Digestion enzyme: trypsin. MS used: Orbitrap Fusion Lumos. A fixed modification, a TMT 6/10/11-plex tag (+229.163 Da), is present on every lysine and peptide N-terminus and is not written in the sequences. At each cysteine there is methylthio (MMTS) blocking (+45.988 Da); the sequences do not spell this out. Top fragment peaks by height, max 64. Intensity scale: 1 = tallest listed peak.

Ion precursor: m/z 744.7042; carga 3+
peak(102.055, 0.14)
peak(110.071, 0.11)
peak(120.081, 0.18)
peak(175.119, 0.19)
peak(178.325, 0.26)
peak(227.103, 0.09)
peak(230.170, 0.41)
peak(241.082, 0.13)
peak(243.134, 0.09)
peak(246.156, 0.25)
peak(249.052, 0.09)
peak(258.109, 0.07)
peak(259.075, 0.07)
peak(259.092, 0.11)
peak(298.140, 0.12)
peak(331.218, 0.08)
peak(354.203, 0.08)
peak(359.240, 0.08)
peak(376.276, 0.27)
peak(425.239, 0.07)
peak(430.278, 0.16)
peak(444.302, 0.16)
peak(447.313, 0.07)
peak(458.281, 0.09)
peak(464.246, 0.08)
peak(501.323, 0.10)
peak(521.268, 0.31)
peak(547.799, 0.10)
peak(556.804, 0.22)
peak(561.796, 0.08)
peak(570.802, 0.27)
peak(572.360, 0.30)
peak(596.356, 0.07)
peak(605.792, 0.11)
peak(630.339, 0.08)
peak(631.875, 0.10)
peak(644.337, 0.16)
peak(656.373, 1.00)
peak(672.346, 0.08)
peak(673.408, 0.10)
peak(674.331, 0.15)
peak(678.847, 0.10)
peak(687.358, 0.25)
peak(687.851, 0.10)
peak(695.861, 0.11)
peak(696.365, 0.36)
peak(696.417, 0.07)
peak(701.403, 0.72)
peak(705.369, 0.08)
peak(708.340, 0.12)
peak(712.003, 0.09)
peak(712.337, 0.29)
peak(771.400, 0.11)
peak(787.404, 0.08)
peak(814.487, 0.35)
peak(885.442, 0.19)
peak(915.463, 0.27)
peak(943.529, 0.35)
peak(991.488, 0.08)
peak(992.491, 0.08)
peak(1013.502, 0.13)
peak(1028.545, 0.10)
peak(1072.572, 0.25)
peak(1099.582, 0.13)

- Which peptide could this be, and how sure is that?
  TLQELEEM[+15.9949]QNDPEAIAR
Confidence: firm
Next best: none close

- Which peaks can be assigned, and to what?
  102.055 = E immonium, 175.119 = y1, 230.170 = tag ion, 246.156 = y2, 298.140 = int. PEA, 331.218 = b1, 359.240 = y3, 430.278 = y4, 444.302 = b2, 572.360 = b3, 656.373 = y6, 673.408 = a4, 701.403 = b4, 771.400 = y7, 814.487 = b5, 885.442 = y8, 943.529 = b6, 1013.502 = y9, 1072.572 = b7

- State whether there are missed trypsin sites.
  Missed sites: 0.

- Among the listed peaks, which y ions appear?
  y1, y2, y3, y4, y6, y7, y8 and y9.